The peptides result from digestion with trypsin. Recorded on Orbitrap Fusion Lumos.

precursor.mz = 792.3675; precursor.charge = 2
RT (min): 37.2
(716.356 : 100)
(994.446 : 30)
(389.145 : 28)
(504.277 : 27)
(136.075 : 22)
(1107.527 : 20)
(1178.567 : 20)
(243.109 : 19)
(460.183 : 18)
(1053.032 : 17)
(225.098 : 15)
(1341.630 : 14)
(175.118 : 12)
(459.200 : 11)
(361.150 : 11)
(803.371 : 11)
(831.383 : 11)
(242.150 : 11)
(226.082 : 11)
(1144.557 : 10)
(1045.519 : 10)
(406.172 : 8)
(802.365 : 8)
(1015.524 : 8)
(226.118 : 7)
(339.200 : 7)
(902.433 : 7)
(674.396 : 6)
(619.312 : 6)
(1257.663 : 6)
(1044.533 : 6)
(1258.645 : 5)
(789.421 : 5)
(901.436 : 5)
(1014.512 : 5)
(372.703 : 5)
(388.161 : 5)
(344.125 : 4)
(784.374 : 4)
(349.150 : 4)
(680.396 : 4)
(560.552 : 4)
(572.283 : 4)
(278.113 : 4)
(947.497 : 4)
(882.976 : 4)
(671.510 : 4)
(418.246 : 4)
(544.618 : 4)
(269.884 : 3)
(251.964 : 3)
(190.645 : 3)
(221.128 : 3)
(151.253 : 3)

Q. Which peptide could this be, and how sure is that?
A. QNYALYDPDLSER (confidence 0.99)

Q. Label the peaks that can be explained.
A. immonium Y (136.075); y1 (175.118); b2-H2O (225.098); b2-NH3 (226.082); b2 (243.109); int NY (278.113); int NYA (349.150); b3-H2O (388.161); b3-NH3 (389.145); b3 (406.172); b4-H2O (459.200); b4-NH3 (460.183); y4 (504.277); b5-H2O (572.283); y6 (716.356); y7 (831.383); y8 (994.446); y9 (1107.527); y10 (1178.567); y11 (1341.630)

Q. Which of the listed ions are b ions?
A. b2 and b3.